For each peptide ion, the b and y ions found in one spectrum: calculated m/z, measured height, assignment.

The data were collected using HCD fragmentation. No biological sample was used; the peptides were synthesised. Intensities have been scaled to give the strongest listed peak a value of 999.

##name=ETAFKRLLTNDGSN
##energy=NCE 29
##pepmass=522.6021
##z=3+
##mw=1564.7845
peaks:
(133.061, 999) y1, (220.093, 140) y2, (231.098, 60) b2
(302.135, 50) b3, (530.811, 30) b9++, (587.833, 80) b10++
(645.346, 150) b11++, (673.857, 110) b12++, (717.373, 140) b13++
(718.878, 20) y13++, (959.567, 30) b8
$$$$

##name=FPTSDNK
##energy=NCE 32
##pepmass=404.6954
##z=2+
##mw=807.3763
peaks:
(147.113, 350) y1, (232.111, 140) y4++, (245.128, 170) b2
(261.156, 929) y2, (331.161, 899) y6++, (346.176, 40) b3
(376.183, 170) y3, (463.215, 500) y4, (548.235, 70) b5
(564.262, 999) y5, (661.315, 539) y6
$$$$

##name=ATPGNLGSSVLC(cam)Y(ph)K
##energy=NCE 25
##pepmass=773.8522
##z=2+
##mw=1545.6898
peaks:
(390.142, 20) y2, (550.173, 30) y3, (663.257, 30) y4
(687.810, 999) y12++, (738.334, 20) y13++, (849.358, 20) y6
(936.390, 30) y7, (993.411, 90) y8, (1106.495, 20) y9
(1374.612, 30) y12
$$$$

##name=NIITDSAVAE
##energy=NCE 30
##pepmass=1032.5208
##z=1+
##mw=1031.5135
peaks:
(219.098, 70) y2, (228.134, 999) b2, (341.218, 689) b3
(442.266, 210) b4, (557.293, 140) b5, (644.325, 180) b6
(715.362, 240) b7, (814.430, 120) b8
$$$$

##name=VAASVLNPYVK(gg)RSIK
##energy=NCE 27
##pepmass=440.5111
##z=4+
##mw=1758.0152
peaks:
(147.113, 60) y1, (171.113, 130) b2, (242.150, 40) b3
(249.161, 30) y5+++, (260.197, 30) y2, (329.182, 80) b4
(368.889, 170) y8+++, (422.772, 40) y6++, (428.250, 120) b5
(504.303, 90) y7++, (541.334, 40) b6, (552.830, 999) y8++
(609.851, 270) y9++, (666.393, 150) y10++, (715.928, 40) y11++
(745.468, 40) y5, (750.420, 20) b13++, (759.444, 100) y12++
(844.536, 30) y6, (1007.600, 30) y7, (1104.652, 20) y8
$$$$

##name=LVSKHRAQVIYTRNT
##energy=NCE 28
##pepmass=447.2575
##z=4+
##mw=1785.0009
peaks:
(120.066, 20) y1, (213.160, 60) b2, (307.519, 30) b8+++
(327.664, 50) y5++, (340.542, 70) b9+++, (390.210, 60) y3
(460.775, 360) b8++, (491.257, 320) y4, (510.309, 999) b9++
(518.307, 10) b13+++, (525.290, 50) y13+++, (556.322, 30) b14+++
(558.313, 40) y14+++, (566.851, 240) b10++, (648.383, 20) b11++
(654.321, 599) y5, (679.868, 20) y11++, (767.405, 20) y6
(920.542, 20) b8
$$$$

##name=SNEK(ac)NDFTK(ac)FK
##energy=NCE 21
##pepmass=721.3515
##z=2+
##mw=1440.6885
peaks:
(147.113, 260) y1, (202.082, 270) b2, (294.181, 470) y2
(331.125, 280) b3, (464.287, 290) y3, (501.230, 360) b4
(556.293, 130) y8++, (565.334, 370) y4, (615.273, 130) b5
(620.814, 699) y9++, (677.836, 160) y10++, (730.300, 110) b6
(827.430, 380) y6, (877.369, 80) b7, (941.473, 999) y7
(978.416, 60) b8, (1111.578, 470) y8, (1148.522, 120) b9
(1240.621, 200) y9, (1295.590, 120) b10
$$$$

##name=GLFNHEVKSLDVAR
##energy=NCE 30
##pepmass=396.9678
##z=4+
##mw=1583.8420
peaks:
(171.113, 240) b2, (175.119, 270) y1, (246.156, 270) y2
(287.171, 30) y5++, (345.224, 669) y3, (385.216, 380) y10+++
(394.735, 140) y7++, (423.230, 180) y11+++, (444.269, 50) y8++
(460.251, 999) y4, (472.253, 360) y12+++, (508.790, 80) y9++
(563.306, 10) b10++, (569.283, 20) b5, (573.336, 370) y5
(577.320, 400) y10++, (620.820, 20) b11++, (634.341, 120) y11++
(660.367, 679) y6, (788.462, 130) y7, (887.531, 150) y8
(1016.573, 70) y9
$$$$

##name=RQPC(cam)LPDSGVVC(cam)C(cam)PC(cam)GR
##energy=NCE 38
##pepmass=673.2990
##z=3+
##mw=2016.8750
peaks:
(175.119, 130) y1, (232.140, 100) y2, (245.116, 70) y4++
(271.629, 20) b4++, (285.167, 170) b2, (325.131, 20) y5++
(328.171, 20) b5++, (392.171, 80) y3, (405.146, 40) y6++
(477.727, 20) b8++, (489.224, 759) y4, (506.237, 20) b9++
(542.250, 290) b4, (649.254, 500) y5, (655.334, 529) b5
(809.285, 999) y6, (867.414, 310) b7, (908.354, 819) y7
(954.446, 70) b8, (1007.422, 70) y8, (1011.468, 779) b9
(1064.443, 70) y9, (1110.536, 210) b10, (1151.475, 70) y10
(1209.604, 40) b11, (1266.502, 40) y11, (1363.555, 50) y12
$$$$